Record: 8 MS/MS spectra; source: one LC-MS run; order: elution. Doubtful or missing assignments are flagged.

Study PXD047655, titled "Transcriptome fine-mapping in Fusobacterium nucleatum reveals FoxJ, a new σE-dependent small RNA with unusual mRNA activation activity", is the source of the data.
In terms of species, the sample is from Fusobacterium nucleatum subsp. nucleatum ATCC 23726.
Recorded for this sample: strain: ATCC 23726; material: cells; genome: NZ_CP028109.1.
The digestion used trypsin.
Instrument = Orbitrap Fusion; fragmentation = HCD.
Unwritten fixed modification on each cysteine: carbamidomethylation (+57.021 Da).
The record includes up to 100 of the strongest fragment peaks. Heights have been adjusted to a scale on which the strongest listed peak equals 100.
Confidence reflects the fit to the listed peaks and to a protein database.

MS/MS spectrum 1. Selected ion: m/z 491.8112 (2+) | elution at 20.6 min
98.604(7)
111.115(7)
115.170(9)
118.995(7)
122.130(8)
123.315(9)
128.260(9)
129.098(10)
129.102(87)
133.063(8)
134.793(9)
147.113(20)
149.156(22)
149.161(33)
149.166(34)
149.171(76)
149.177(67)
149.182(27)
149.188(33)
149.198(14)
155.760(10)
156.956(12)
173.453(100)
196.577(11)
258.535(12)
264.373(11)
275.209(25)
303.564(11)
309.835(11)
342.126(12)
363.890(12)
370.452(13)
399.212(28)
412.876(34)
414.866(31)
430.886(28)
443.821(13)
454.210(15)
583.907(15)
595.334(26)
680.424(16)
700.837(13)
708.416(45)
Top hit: NRQPVLKK (prob. 70%)
Ions assigned: 129.10 (y1-H2O+), 147.11 (y1+), 275.21 (y2+), 399.21 (b3+), 595.33 (b5+), 680.42 (a6+), 708.42 (b6+)

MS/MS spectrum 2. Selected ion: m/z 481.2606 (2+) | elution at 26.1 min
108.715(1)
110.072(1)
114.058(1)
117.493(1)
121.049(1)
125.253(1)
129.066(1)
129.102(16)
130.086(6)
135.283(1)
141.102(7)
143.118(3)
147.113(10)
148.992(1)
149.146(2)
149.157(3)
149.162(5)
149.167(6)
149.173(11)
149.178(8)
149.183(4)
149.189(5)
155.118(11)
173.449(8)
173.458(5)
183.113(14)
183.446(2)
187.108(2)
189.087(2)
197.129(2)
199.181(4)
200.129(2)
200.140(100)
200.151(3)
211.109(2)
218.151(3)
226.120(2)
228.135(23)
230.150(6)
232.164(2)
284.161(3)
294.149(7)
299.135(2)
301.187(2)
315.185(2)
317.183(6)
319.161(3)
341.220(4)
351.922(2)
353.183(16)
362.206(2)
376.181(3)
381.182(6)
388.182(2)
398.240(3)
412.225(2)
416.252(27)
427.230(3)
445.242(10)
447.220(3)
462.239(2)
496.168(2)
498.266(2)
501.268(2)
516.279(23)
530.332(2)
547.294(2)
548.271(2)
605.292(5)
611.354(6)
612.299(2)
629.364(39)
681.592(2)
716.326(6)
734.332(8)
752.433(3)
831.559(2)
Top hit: unidentified

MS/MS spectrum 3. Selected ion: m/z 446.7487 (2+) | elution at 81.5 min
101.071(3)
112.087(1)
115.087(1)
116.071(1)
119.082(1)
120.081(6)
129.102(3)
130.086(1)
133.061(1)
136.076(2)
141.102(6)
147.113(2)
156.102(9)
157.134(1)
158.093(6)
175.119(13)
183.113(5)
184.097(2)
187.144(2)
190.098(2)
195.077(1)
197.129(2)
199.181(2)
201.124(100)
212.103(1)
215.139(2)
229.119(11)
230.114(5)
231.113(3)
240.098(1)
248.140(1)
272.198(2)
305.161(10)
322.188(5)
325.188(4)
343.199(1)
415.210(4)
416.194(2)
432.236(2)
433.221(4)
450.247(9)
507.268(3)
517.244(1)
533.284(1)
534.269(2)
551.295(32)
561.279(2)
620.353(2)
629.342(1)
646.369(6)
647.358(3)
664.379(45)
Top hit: DILTQFR (prob. 90%)
Ions assigned: 101.07 (Q immonium), 112.09 (R-NH3 immonium), 120.08 (F immonium), 158.09 (y1-NH3+), 175.12 (y1+), 187.14 (LT-CO internal), 197.13 (LT-H2O internal), 201.12 (a2+), 212.10 (TQ-H2O internal), 215.14 (LT internal), 229.12 (b2+), 230.11 (TQ internal), 305.16 (y2-NH3+), 322.19 (y2+), 325.19 (LTQ-H2O internal), 343.20 (LTQ internal), 432.24 (y3-H2O+), 433.22 (y3-NH3+), 450.25 (y3+), 533.28 (y4-H2O+), 534.27 (y4-NH3+), 551.30 (y4+), 646.37 (y5-H2O+), 647.36 (y5-NH3+), 664.38 (y5+)

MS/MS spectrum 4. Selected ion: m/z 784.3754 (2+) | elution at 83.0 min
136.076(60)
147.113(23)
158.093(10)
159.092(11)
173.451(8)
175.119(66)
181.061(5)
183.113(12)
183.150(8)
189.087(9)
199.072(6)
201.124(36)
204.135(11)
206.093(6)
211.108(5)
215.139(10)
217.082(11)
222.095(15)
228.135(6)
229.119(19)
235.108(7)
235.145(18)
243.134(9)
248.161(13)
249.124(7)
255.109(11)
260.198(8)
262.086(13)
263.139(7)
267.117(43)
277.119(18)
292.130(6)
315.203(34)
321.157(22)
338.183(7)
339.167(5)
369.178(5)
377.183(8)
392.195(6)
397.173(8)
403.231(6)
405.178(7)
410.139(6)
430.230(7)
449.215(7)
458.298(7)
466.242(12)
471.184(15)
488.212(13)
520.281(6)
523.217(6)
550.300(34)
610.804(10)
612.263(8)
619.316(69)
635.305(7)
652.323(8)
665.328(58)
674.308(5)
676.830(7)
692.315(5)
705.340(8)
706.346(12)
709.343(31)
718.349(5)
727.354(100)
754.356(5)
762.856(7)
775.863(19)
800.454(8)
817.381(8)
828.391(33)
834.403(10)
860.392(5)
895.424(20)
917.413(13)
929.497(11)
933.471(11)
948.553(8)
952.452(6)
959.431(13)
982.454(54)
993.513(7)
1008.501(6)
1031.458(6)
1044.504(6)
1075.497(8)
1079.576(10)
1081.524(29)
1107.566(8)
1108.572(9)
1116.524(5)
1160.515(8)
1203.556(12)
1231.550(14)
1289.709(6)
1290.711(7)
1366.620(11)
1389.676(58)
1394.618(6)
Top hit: EVFEQTQADEMLK (prob. 75%)
Ions assigned: 147.11 (y1+), 201.12 (a2+), 211.11 (b2-H2O+), 229.12 (b2+), 260.20 (y2+), 520.28 (y4+), 635.31 (y5+), 706.35 (y6+), 775.86 (prec-NH3++), 817.38 (y7-NH3+), 834.40 (y7+)
Looks chimeric with: DTDRVSWGWGAYR, 2+, precursor 784.87. Ions: 175.12 (y1+), 217.08 (b2+), 338.18 (y2+), 466.24 (y4+), 488.21 (b4+), 652.32 (y5+), 674.31 (b6+), 709.34 (y6+), 860.39 (b7+), 895.42 (y7+), 917.41 (b8+), 982.45 (y8+), 1081.52 (y9+), 1160.52 (b10+), 1231.55 (b11+), 1394.62 (b12+)

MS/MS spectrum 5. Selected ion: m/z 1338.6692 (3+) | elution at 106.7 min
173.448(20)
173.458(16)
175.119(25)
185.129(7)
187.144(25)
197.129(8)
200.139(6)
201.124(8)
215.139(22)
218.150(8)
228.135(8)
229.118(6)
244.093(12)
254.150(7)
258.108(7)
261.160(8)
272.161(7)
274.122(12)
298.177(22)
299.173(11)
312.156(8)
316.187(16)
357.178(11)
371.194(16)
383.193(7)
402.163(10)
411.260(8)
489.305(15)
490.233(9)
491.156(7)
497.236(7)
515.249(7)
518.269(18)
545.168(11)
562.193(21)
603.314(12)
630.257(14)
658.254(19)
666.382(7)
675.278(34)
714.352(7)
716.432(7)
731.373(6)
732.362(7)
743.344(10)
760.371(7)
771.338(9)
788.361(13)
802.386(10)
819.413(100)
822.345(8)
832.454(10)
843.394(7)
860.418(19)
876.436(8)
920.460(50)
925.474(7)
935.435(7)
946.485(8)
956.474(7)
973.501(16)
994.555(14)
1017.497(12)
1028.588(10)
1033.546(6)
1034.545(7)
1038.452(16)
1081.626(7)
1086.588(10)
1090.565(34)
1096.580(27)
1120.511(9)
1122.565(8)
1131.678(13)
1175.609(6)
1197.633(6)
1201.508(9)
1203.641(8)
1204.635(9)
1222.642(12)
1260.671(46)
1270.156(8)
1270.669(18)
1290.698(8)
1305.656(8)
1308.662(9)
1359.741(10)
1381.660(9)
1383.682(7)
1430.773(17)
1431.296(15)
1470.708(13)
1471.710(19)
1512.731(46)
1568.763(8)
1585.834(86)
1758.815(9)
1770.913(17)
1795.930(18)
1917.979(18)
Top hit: no peptide assigned

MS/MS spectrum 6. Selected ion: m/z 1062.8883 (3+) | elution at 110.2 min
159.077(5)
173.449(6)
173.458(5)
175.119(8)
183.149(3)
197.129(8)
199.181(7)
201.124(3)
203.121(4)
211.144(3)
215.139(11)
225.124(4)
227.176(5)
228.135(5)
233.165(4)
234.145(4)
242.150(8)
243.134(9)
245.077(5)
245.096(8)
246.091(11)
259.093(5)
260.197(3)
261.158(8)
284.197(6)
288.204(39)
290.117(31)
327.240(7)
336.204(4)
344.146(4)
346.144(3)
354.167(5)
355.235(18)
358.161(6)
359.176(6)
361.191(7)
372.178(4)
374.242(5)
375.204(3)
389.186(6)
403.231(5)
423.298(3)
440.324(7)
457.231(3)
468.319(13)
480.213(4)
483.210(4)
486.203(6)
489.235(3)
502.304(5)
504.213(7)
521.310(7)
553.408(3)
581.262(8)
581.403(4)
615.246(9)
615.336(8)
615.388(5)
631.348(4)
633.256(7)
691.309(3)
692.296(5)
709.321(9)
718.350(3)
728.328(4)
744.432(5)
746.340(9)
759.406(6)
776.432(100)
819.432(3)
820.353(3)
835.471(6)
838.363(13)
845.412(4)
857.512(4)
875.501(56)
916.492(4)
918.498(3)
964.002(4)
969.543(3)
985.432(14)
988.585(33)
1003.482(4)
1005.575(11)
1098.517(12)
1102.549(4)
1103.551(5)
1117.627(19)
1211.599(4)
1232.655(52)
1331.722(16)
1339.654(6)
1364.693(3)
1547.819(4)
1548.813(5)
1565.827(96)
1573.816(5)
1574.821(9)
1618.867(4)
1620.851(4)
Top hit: unidentified

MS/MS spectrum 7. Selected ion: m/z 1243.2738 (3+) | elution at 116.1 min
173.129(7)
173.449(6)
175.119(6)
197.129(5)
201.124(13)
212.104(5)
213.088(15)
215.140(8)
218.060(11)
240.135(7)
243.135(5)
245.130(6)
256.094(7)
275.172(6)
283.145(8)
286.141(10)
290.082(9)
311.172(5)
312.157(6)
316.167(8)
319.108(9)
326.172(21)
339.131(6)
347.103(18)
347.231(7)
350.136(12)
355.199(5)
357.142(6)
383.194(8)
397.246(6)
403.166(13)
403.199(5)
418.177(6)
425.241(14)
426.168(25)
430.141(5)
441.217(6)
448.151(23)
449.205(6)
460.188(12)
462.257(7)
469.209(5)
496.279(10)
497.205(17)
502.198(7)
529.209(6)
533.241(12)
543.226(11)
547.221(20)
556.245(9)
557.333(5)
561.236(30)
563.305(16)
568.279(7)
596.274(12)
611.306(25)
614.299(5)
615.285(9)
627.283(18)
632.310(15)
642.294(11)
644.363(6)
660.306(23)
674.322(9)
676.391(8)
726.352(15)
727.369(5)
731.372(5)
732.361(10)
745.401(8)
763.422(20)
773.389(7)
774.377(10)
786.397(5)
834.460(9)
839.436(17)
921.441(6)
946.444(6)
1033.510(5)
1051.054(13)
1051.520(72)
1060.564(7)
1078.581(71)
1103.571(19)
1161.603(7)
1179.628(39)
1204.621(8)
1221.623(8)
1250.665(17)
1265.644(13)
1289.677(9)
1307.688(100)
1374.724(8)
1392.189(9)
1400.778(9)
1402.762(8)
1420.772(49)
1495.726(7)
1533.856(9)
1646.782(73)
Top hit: not identified

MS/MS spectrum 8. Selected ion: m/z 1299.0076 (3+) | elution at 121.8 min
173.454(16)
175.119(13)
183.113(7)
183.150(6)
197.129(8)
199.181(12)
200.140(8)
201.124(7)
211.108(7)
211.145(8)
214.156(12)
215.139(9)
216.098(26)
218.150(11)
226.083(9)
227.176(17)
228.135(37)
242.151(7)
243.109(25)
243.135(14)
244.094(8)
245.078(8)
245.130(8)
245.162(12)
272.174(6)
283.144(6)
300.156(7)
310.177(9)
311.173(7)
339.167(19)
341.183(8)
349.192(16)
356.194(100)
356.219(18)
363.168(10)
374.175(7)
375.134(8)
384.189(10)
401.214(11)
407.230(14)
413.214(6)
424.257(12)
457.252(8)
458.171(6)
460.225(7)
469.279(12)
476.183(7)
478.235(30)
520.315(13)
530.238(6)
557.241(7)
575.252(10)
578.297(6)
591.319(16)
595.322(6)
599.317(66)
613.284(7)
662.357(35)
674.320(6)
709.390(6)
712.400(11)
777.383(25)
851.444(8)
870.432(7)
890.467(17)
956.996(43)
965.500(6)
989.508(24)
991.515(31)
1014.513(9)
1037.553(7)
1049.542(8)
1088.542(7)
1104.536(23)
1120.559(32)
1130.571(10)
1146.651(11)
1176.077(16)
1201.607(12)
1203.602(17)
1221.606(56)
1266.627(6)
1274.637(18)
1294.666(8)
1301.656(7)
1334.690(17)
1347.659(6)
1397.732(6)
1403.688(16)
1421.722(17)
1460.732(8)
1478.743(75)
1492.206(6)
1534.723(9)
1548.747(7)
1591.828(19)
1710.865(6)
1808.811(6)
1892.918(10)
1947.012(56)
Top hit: unassigned